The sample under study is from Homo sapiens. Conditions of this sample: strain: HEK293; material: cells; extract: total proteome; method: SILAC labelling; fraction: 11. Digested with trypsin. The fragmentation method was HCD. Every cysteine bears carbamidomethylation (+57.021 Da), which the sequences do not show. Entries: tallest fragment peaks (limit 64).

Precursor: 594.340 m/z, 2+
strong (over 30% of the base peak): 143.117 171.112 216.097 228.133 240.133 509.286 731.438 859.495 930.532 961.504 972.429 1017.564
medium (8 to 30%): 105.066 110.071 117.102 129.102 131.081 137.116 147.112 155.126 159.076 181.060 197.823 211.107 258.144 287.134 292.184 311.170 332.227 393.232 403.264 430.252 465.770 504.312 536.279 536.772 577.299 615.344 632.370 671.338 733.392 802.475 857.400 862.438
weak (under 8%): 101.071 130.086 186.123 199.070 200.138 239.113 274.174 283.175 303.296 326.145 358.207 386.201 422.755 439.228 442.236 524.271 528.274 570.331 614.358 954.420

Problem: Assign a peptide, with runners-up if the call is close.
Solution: GISAGAVQTAGKK, probability 0.99

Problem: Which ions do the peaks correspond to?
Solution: 101.071 is imm. Q | 129.102 is y1-H2O | 130.086 is y1-NH3 | 131.081 is SA-CO internal | 143.117 is a2 | 147.112 is y1 | 159.076 is SA internal | 171.112 is b2 | 186.123 is GK internal | 200.138 is VQ-CO internal | 216.097 is SAG internal | 228.133 is VQ internal | 240.133 is b3-H2O | 258.144 is b3 | 287.134 is SAGA internal | 311.170 is b4-H2O | 332.227 is y3 | 358.207 is a5 | 386.201 is b5 | 393.232 is y8-NH3++ | 403.264 is y4 | 430.252 is y9++ | 439.228 is b6-H2O | 465.770 is y10++ | 504.312 is y5 | 509.286 is y11++ | 614.358 is y6-H2O | 615.344 is y6-NH3 | 632.370 is y6 | 731.438 is y7 | 802.475 is y8 | 859.495 is y9 | 930.532 is y10 | 1017.564 is y11